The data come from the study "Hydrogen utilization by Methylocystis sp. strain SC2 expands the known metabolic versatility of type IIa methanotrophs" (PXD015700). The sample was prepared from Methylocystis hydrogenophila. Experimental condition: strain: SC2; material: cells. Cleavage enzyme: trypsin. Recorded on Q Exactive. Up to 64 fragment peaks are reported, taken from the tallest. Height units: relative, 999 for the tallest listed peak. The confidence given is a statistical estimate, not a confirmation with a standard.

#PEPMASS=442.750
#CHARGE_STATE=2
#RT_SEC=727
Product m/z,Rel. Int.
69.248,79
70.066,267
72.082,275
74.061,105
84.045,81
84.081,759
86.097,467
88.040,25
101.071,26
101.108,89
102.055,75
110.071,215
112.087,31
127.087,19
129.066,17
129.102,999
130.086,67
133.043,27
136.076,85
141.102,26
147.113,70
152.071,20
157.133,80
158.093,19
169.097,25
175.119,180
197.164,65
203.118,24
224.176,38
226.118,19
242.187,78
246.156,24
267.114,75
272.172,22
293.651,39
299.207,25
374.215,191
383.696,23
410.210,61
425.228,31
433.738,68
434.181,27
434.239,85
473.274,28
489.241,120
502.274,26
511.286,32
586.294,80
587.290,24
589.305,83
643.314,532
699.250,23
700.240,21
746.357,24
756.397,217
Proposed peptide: KLGPDQAR
ID confidence: toss-up, 50%
Competing matches: KLGDPQAR (long shot, 25%)
Two adjacent residues could be the other way round.
Observed mass: 883.485 Da
Identified fragments, assuming the first:
175.119 → y1
246.156 → y2
374.215 → y3
489.241 → y4
586.294 → y5
293.651 → y5(2+)
643.314 → y6
756.397 → y7
242.187 → b2
299.207 → b3
511.286 → b5
158.093 → y1-NH3
224.176 → b2-H2O
101.108 → a1
434.239 → parent-NH3(2+)
70.066 → immonium P
84.045 → immonium Q-NH3
84.081 → immonium K-NH3
86.097 → immonium L/I
88.040 → immonium D
101.071 → immonium Q
112.087 → immonium R-NH3